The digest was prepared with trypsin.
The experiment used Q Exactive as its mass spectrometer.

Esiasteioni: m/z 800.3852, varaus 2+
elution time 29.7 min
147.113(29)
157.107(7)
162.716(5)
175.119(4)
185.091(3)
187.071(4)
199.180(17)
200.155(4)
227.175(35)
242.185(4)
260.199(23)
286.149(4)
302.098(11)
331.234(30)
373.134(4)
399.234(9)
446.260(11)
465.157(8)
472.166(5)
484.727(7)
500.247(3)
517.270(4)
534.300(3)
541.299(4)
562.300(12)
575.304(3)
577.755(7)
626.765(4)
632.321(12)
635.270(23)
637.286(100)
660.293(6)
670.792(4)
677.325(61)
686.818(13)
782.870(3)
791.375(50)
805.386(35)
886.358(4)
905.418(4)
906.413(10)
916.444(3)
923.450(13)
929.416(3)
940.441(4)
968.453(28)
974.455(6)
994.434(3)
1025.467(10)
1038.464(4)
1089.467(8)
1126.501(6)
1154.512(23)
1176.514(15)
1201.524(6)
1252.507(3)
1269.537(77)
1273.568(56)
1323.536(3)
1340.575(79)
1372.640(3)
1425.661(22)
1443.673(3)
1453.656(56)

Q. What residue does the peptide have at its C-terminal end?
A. Lysine, symbol K.

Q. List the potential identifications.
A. REIYDQYGEDALK
Assignment confidence: almost certain, 99%

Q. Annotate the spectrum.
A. y1 at 147.11, y2 at 260.20, y3 at 331.23, y4 at 446.26, y5 at 575.30, y6 at 632.32, y8 at 923.45, y9 at 1038.46, y10 at 1201.52, y12 at 1443.67, b2 at 286.15, b3 at 399.23, b4 at 562.30, b5 at 677.33, b6 at 805.39, b7 at 968.45, b7++ at 484.73, b8 at 1025.47, b9 at 1154.51, b9++ at 577.76, b10 at 1269.54, b10++ at 635.27, b11 at 1340.58, b11++ at 670.79, b12 at 1453.66, y2-H2O at 242.19, y8-NH3 at 906.41, y12-H2O at 1425.66, b5-NH3 at 660.29, b10-NH3 at 1252.51, b10-NH3++ at 626.77, b11-NH3 at 1323.54, a4 at 534.30, precursor-H2O++ at 791.38, int. GE at 187.07, int. GED at 302.10, int. GEDA at 373.13

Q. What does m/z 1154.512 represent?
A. That's b9 at m/z 1154.512, in other words the first 9 residues (REIYDQYGE), charge 1+.

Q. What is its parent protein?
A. Chaperone protein dnaJ 3 (ATJ3, Q94AW8), residues 68 to 80 (other genes whose proteins hold it: 3).

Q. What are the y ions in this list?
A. y1, y2, y3, y4, y5, y6, y8, y9, y10 and y12.

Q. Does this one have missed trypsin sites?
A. 1 altogether: after R1.